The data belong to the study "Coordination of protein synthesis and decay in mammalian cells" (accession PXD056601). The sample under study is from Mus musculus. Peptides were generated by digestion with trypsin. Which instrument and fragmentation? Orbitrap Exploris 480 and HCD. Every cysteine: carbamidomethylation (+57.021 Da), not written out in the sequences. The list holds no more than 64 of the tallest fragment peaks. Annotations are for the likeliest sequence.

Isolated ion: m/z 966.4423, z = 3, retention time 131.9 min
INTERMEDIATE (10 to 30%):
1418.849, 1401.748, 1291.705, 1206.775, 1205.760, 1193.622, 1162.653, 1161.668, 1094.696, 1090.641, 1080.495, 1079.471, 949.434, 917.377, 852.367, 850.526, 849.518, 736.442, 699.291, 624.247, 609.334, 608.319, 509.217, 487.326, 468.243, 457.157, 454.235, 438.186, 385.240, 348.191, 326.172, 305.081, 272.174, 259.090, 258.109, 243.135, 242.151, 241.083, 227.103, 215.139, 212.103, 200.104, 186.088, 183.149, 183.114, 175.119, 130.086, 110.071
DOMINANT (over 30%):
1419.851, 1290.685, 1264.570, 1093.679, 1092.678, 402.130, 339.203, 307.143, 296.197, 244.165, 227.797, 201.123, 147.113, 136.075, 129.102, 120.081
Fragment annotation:
- 147.11: y1
- 307.14: y2
- 438.19: y3
- 509.22: y4
- 624.25: y5
- 852.37: y7
- 1079.47: y9
- 1264.57: y11
- 917.38: b8
- 129.10: y1-H2O
- 130.09: y1-NH3
- 457.16: b4-H2O
- 699.29: b6-H2O
- 348.19: internal-ISF
- 120.08: F immonium
Leading candidate: ESEEELEAQISFLQGQLNDLDAMCK
Confidence in the match: 0.90
Other candidates: none close
Modifications: only the fixed ones | Formula: C121H193N31O47S2 | Error: -1.9 ppm | Intensity explained: 27% | Bonds covered: 9 of 24 | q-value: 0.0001 | Species: Mus musculus | Observed mass: 2896.305 Da